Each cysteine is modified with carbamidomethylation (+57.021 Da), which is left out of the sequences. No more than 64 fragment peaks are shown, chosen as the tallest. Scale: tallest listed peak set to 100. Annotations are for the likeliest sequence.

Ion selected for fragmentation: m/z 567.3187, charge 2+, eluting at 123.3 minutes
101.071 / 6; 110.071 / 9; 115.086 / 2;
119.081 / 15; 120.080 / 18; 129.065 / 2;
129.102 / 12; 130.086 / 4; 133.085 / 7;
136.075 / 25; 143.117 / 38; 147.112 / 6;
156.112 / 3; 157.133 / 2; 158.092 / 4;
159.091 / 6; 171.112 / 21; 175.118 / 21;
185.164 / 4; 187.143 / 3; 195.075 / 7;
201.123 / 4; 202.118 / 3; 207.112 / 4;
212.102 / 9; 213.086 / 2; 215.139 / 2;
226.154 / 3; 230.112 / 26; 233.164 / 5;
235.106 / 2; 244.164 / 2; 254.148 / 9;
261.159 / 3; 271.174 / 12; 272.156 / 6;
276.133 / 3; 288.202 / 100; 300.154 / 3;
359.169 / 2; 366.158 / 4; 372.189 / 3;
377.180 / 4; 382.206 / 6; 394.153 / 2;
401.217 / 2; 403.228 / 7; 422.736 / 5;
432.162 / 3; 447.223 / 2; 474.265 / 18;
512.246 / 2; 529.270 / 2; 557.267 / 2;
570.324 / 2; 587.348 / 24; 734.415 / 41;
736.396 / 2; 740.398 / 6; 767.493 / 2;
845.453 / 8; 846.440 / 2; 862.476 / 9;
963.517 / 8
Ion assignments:
175.118,y1 +R
288.202,y2 +L
403.228,y3 +D
474.265,y4 +A
587.348,y5 +I
734.415,y6 +F
862.476,y7 +Q
963.517,y8 +T
171.112,b2 +GL
272.156,b3 +T
158.092,y1-NH3
271.174,y2-NH3
570.324,y5-NH3
845.453,y7-NH3
422.736,y7-H2O 2+
254.148,b3-H2O
382.206,b4-H2O
529.270,b5-H2O
143.117,a2
244.164,a3
187.143,int(LT-CO)
202.118,int(TQ-CO)
212.102,int(TQ-H2O)
215.139,int(LT)
230.112,int(TQ)
233.164,int(FI-CO)
261.159,int(FI)
276.133,int(QF)
300.154,int(IAD)
359.169,int(TQF-H2O)
377.180,int(TQF)
447.223,int(FIAD)
101.071,Q immonium
120.080,F immonium
Rank 1: GLTQFIADLR
Certainty: almost certain
Also possible: -
Theoretical neutral mass: 1132.6241 Da; Mass error: -1.1 ppm; Share of listed intensity explained: 75%; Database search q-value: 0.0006

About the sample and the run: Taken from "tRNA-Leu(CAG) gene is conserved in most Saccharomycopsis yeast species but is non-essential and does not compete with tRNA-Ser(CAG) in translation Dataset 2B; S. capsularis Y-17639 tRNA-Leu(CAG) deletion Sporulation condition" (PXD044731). In terms of species, the sample is from Saccharomycopsis capsularis. The digestion used trypsin. The peptide ions were fragmented by HCD; the mass spectrometer was Q Exactive.